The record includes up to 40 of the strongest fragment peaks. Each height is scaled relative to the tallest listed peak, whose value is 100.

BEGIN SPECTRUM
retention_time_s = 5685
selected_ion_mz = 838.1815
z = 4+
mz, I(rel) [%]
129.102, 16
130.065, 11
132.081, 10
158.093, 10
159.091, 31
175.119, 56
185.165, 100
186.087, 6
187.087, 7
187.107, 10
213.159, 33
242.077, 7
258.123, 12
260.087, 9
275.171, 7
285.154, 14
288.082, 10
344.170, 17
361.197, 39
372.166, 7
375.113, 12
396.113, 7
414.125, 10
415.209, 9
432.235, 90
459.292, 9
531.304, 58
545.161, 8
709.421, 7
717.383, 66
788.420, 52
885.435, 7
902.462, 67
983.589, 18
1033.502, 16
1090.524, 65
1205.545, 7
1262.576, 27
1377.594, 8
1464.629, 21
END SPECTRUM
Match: VGQMTNYDKLTLDVWTDGSIEPEKAVALGAK (60%) / something unlisted (40%)
Observed mass: 3348.697 Da
Matched peaks: a2 at 129.102, immonium W at 159.091, y3 at 275.171, b3 at 285.154, y5 at 459.292, y10 at 983.589

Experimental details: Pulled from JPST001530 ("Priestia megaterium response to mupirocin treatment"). Organism: Priestia megaterium NBRC 15308 = ATCC 14581. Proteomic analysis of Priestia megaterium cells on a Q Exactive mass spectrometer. Sample details: strain: NBRC 15308 (ATCC 14581). Enzyme used for proteolysis: trypsin. Tandem mass spectra were obtained on Q Exactive.